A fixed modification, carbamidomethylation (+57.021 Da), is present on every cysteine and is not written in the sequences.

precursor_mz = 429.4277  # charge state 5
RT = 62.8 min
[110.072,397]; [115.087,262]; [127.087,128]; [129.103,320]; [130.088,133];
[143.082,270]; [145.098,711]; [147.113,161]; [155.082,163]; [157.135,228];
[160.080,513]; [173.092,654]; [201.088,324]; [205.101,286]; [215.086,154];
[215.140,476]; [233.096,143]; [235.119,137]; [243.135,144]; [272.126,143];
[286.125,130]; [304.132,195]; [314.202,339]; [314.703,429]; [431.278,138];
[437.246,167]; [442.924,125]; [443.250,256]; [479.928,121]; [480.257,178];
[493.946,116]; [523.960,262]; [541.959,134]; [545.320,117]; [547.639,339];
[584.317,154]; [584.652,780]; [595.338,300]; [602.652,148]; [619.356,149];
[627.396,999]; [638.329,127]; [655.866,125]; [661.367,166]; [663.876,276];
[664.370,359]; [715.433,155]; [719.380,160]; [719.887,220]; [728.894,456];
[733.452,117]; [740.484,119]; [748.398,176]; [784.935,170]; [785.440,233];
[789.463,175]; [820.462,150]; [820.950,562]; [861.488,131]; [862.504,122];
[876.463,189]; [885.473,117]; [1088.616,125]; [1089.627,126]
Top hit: MTAAEALEHTWLKQRTEK
Confidence in the match: 0.99
Formula: C93H151N27O29S
Calculated mass: 2142.0892 Da
Protein match: Titin (TTN, A0ABM5EUM0)
Location: 33569-33586
Order not fixed by the main ion series: M1-T2, A4-E5, L7-E8, W11-L12, Q14-E17
Matched peaks: {"147.113": "y1", "661.367": "y5", "789.463": "y6", "1088.616": "y8", "595.338": "y9²⁺", "663.876": "y10²⁺", "442.924": "y10³⁺", "784.935": "y12²⁺", "820.462": "y13²⁺", "233.096": "b2", "304.132": "b3", "129.103": "y1-H2O", "130.088": "y1-NH3", "719.380": "y11-H2O²⁺", "719.887": "y11-NH3²⁺", "876.463": "y14-NH3²⁺", "215.086": "b2-H2O", "286.125": "b3-H2O", "205.101": "a2", "272.126": "int. AAE", "110.072": "immonium H", "785.440": "y12²⁺ isotope", "1089.627": "y8 isotope"}
Looks chimeric with: IEPHTGLLLLPVQKR, charge 4, m/z 429.27; its peaks: b2 243.135, y3 431.278, y5 627.396, y6 740.484, b7 748.398, b8 861.488

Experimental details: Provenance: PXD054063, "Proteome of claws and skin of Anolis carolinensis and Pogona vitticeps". Species in the dataset: Anolis carolinensis and Pogona vitticeps. Sample details: material: back skin. Proteins were cut into peptides with trypsin. The measurements used Orbitrap Exploris 480 as the mass spectrometer and HCD for fragmentation.